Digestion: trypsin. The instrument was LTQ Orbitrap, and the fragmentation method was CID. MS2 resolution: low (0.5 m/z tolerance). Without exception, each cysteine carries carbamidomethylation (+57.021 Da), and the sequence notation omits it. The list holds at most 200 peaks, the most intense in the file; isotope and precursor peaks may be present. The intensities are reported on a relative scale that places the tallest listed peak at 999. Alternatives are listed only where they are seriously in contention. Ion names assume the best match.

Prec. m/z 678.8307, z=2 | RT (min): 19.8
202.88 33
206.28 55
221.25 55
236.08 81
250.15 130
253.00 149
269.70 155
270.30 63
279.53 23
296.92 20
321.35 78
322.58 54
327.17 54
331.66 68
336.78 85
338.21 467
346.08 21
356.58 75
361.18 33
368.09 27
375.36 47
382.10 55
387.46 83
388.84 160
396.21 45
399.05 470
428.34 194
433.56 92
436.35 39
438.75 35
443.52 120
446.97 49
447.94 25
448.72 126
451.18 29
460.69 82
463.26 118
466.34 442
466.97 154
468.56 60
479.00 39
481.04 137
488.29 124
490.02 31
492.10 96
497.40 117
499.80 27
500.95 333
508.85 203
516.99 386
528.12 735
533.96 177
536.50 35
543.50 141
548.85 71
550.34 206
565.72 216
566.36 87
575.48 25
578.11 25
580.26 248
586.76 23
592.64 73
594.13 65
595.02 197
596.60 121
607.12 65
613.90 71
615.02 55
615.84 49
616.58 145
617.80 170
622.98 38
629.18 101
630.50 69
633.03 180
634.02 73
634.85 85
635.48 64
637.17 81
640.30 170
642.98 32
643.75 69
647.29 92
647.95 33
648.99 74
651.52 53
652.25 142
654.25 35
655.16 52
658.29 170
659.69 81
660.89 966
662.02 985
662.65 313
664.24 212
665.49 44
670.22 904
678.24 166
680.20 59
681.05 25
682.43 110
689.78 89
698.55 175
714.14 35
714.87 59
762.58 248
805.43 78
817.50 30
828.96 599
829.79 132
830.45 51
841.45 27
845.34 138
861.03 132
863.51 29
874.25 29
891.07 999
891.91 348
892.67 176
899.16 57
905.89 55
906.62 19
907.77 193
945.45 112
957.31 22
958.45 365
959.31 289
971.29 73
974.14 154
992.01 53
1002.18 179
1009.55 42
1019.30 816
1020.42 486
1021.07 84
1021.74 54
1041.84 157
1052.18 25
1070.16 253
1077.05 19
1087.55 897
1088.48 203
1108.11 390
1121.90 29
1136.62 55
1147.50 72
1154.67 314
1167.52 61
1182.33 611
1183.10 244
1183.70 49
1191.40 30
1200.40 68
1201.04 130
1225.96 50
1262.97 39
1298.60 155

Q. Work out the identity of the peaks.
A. 253.00 is b2-NH3; 338.21 is y2; 382.10 is b3-NH3; 399.05 is b3; 466.34 is y3; 528.12 is b4; 658.29 is b5-NH3; 664.24 is y5-H2O; 682.43 is y5; 874.25 is b7-NH3; 958.45 is y7; 1019.30 is b8; 1020.42 is b8 M+1; 1087.55 is y8; 1088.48 is y8 M+1; 1182.33 is b9

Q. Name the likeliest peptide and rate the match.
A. LREEFSEQYR
Posterior probability: 0.99

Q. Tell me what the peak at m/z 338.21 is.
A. m/z 338.21, ion y2, the last 2 residues (YR), charge 1+.

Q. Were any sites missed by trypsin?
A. No cut occurred after R2, so the count is 1.

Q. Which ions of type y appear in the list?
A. y2, y3, y5, y7 and y8.

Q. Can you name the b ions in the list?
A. b3, b4, b8 and b9.